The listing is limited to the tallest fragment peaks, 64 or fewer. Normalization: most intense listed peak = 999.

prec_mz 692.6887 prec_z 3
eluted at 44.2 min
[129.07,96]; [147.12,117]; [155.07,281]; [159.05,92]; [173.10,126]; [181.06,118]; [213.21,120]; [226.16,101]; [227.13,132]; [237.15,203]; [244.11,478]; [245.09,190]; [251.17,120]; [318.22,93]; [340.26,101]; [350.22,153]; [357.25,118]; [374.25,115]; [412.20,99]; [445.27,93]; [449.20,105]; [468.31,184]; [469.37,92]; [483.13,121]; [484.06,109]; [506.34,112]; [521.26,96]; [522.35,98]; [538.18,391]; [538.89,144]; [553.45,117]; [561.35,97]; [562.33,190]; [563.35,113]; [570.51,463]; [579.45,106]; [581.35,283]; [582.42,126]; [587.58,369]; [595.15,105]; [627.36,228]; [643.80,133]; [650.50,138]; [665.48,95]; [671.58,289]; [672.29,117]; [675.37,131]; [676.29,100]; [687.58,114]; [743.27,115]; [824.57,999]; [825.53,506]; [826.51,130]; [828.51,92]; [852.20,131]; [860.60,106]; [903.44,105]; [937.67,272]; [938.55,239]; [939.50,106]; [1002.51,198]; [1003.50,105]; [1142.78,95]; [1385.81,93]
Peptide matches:
#1 M[+15.9949]PEM[+15.9949]AVPDVHLPELQLPK	0.99
Chemical formula: C92H150N22O28S2
Intensity explained: 49%
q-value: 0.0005
From protein: Periaxin (Prx, O55103)
Organism: Mus musculus
Interpreted peaks:
[129.07,96] unassigned; [147.12,117] y1; [155.07,281] unassigned; [159.05,92] unassigned; [173.10,126] unassigned; [181.06,118] unassigned; [213.21,120] unassigned; [226.16,101] unassigned; [227.13,132] b2-H2O or y2-NH3; [237.15,203] unassigned; [244.11,478] y2; [245.09,190] unassigned; [251.17,120] unassigned; [318.22,93] unassigned; [340.26,101] y3-NH3; [350.22,153] unassigned; [357.25,118] y3; [374.25,115] b3; [412.20,99] unassigned; [445.27,93] unassigned; [449.20,105] unassigned; [468.31,184] y4-NH3; [469.37,92] unassigned; [483.13,121] unassigned; [484.06,109] unassigned; [506.34,112] unassigned; [521.26,96] b4; [522.35,98] unassigned; [538.18,391] y9²⁺; [538.89,144] unassigned; [553.45,117] unassigned; [561.35,97] b10-H2O²⁺; [562.33,190] unassigned; [563.35,113] unassigned; [570.51,463] b10²⁺; [579.45,106] unassigned; [581.35,283] unassigned; [582.42,126] unassigned; [587.58,369] y10²⁺; [595.15,105] unassigned; [627.36,228] unassigned; [643.80,133] unassigned; [650.50,138] unassigned; [665.48,95] unassigned; [671.58,289] unassigned; [672.29,117] unassigned; [675.37,131] b12²⁺; [676.29,100] unassigned; [687.58,114] unassigned; [743.27,115] y13²⁺; [824.57,999] y7; [825.53,506] y7 13C; [826.51,130] unassigned; [828.51,92] unassigned; [852.20,131] y15²⁺; [860.60,106] b15²⁺; [903.44,105] b8; [937.67,272] y8; [938.55,239] unassigned; [939.50,106] unassigned; [1002.51,198] b9; [1003.50,105] b9 13C; [1142.78,95] unassigned; [1385.81,93] y12

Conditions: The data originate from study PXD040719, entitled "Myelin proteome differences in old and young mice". The material is from Mus musculus. Conditions of this sample: strain: C57BL/6J; material: sciatic nerve myelin fraction (pooled nerves); extract: myelin isolated by sucrose gradient ultracentrifugation. Protease for the digest: trypsin. Peptides were fragmented with HCD and the spectra were recorded on Orbitrap Fusion Lumos. MS2 resolution: low (0.5 m/z tolerance).